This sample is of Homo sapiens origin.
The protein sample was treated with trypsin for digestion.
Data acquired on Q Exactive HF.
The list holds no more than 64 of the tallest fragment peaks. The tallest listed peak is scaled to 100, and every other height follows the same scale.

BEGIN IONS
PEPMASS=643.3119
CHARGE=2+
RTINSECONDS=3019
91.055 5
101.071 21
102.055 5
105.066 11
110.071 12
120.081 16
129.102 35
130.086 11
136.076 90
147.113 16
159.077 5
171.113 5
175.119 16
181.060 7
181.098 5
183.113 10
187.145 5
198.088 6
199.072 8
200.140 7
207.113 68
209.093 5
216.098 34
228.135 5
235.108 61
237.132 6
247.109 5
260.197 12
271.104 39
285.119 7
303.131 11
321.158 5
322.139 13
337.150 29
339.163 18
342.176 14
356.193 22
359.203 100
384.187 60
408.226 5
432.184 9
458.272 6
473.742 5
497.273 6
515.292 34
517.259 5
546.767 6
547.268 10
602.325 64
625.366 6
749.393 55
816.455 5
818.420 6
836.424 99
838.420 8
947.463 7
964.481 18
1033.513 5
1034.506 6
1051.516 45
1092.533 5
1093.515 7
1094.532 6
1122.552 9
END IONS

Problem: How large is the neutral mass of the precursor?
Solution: 1284.609 Da. Working: subtract the proton mass 1.00728 from the m/z, then multiply by 2.

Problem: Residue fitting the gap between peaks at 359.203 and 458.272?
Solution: That is a gap of 99.069, so it matches valine (V) (residue mass 99.068).

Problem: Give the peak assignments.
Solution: 175.119 -> y1, 359.203 -> y3, 458.272 -> y4, 515.292 -> y5, 602.325 -> y6, 749.393 -> y7, 836.424 -> y8, 964.481 -> y9, 1051.516 -> y10, 1122.552 -> y11, 235.108 -> b2, 322.139 -> b3, 342.176 -> y3-17, 818.420 -> y8-18, 947.463 -> y9-17, 473.742 -> y9-18(2+), 1033.513 -> y10-18, 517.259 -> y10-18(2+), 432.184 -> b4-18, 207.113 -> a2, 159.077 -> AS internal, 198.088 -> SQ-18 internal, 216.098 -> SQ internal, 285.119 -> SQS-18 internal, 303.131 -> SQS internal, 101.071 -> imm Q, 120.081 -> imm F, 136.076 -> imm Y

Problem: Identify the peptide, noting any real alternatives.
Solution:
1) YASQSFSGVPSR: 99%

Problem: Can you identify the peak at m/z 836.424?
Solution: Ion: y8. m/z: 836.424. Corresponds to the last 8 residues (SFSGVPSR), charge 1+.

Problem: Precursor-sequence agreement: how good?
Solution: Compared with the calculated m/z (643.3122), the error amounts to -0.5 ppm.

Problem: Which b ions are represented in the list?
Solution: b2 and b3.

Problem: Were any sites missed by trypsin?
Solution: None were missed.